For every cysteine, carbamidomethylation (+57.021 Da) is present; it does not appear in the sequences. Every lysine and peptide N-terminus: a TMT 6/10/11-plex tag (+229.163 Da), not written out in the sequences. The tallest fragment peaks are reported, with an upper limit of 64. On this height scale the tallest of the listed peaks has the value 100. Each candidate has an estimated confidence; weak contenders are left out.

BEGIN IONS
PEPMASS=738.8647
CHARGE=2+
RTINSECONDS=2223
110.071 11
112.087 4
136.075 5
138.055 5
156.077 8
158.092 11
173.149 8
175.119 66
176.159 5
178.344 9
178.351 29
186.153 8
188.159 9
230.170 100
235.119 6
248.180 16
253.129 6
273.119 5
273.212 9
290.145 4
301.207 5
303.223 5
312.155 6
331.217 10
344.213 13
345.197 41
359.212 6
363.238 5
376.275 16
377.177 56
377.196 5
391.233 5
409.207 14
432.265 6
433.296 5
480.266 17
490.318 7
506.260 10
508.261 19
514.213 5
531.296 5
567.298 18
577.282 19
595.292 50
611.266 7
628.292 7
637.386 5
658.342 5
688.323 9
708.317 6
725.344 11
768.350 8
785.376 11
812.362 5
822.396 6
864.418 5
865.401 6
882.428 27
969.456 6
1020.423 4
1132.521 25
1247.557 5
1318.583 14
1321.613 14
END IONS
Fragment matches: 112.09 -> R-NH3 immonium; 136.08 -> Y immonium; 158.09 -> y1-NH3; 175.12 -> y1; 230.17 -> tag ion; 273.12 -> y2-NH3; 290.15 -> y2; 312.16 -> PVD internal; 345.20 -> b1; 377.18 -> y3; 391.23 -> PPPV internal; 409.21 -> PPVD internal; 480.27 -> a2; 506.26 -> PPPVD internal; 508.26 -> b2; 514.21 -> PVDSD internal; 567.30 -> a3; 577.28 -> b3-H2O; 595.29 -> b3; 611.27 -> PPVDSD internal; 688.32 -> y6; 768.35 -> y7-NH3; 785.38 -> y7; 864.42 -> y8-H2O; 865.40 -> y8-NH3; 882.43 -> y8; 969.46 -> y9; 1132.52 -> y10
Suggested sequence: DYSPPPVDSDR (prob. 90%)
Molecular formula: C61[13C]4H98N15[15N]O23
Calculated mass: 1475.7095 Da
Share of listed intensity explained: 65%
Protein's organism: Homo sapiens

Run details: Organisms in this study: Homo sapiens and Mus musculus. Recorded for this sample: material: patient-derived xenograft tumor; clinical group: ER-positive breast cancer; fraction: 05. Protein digestion was performed with trypsin. The measurements used LTQ Orbitrap as the mass spectrometer and HCD for fragmentation.